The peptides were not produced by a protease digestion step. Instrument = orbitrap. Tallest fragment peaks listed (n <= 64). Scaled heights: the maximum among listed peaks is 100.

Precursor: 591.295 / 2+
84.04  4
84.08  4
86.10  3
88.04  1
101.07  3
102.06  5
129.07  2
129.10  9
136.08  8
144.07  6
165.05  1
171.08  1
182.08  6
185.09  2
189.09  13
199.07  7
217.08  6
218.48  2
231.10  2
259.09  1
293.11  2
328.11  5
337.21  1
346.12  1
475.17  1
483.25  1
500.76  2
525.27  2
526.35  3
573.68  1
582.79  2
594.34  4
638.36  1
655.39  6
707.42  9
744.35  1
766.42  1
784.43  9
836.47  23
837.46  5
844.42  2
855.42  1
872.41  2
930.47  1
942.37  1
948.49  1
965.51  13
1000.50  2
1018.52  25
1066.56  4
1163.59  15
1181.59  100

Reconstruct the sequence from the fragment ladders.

The uncharged mass of the precursor at m/z 591.295 (2+) is 1180.575 Da.

Take water plus a proton (19.018) as the start and read the y series from the C-terminus:
y1 182.08: +163.06 = Y
y ion 594.34: +412.26 = a gap, not read here
y ion 707.42: +113.08 = L/I
y ion 836.47: +129.05 = E
y ion 965.51: +129.04 = E
y ion 1066.56: +101.05 = T
From the last y ion up to MH+: 115.02 = D

b series | from N-terminus | start H+ (1.007):
b2 217.08: +216.07 = possibly D + T, or E + S
b3 346.12: +129.04 = E
b4 475.17: +129.05 = E
b6 744.35: +269.18 = possibly L/I + R
b7 872.41: +128.06 = Q
b8 1000.50: +128.09 = K
Final b -> MH+ less water: 163.07 = Y

Across the two ladders, b 744.35 to the complement of y 594.34: 156.10 = R

For the matched peptide, DTEELRQKY, the calculated mass is 1180.572 Da. Note that the steps do not separate L from I.

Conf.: confident
Fragment annotation: 84.04 -> immonium E-H2O, 84.08 -> immonium K-NH3, 86.10 -> immonium L/I, 88.04 -> a1, 101.07 -> immonium Q, 102.06 -> immonium E, 136.08 -> immonium Y, 182.08 -> y1, 189.09 -> a2, 199.07 -> b2-H2O, 217.08 -> b2, 328.11 -> b3-H2O, 346.12 -> b3, 475.17 -> b4, 483.25 -> y7²⁺, 500.76 -> b8²⁺, 525.27 -> y8-NH3²⁺, 526.35 -> int(LRQK), 582.79 -> parent-NH3²⁺, 594.34 -> y4, 707.42 -> y5, 744.35 -> b6, 836.47 -> y6, 844.42 -> a7, 872.41 -> b7, 948.49 -> y7-NH3, 965.51 -> y7, 1000.50 -> b8, 1066.56 -> y8, 1181.59 -> parent